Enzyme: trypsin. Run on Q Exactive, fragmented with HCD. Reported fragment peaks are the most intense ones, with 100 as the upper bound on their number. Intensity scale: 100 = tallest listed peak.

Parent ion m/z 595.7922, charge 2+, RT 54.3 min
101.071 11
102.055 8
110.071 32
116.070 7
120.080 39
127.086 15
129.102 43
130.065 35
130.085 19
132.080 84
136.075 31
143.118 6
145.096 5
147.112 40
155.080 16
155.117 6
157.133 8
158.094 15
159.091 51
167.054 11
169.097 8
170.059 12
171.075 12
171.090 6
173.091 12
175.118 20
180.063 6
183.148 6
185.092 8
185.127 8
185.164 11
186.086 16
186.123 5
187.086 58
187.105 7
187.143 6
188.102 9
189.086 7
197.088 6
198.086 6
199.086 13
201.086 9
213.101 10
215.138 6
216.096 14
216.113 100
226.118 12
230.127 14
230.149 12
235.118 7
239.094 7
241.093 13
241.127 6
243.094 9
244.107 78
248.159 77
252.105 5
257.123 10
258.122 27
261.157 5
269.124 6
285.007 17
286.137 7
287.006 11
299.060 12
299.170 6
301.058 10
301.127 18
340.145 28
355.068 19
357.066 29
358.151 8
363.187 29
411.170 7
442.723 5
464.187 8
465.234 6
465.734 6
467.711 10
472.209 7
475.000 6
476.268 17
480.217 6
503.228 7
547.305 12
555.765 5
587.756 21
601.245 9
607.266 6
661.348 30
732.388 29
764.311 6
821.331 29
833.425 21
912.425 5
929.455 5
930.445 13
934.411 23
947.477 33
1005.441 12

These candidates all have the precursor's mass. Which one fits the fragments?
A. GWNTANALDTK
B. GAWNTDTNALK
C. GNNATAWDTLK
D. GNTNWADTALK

A. For the b and y ions, the match counts are 11 for A, 2 for B, 2 for C and 2 for D.

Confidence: almost certain, 99%
Fragment assignments:
216.113  a2
244.107  b2
248.159  y2
159.091  imm W
129.102  y1-18
147.112  y1
947.477  y9
661.348  y6
363.187  y3
732.388  y7
833.425  y8
130.085  y1-17
476.268  y4
930.445  y9-17
547.305  y5
230.149  y2-18
257.123  internal ANA
358.151  b3
299.170  internal NAL
465.734  y9-18(2+)+i
465.234  y9-18(2+)
929.455  y9-18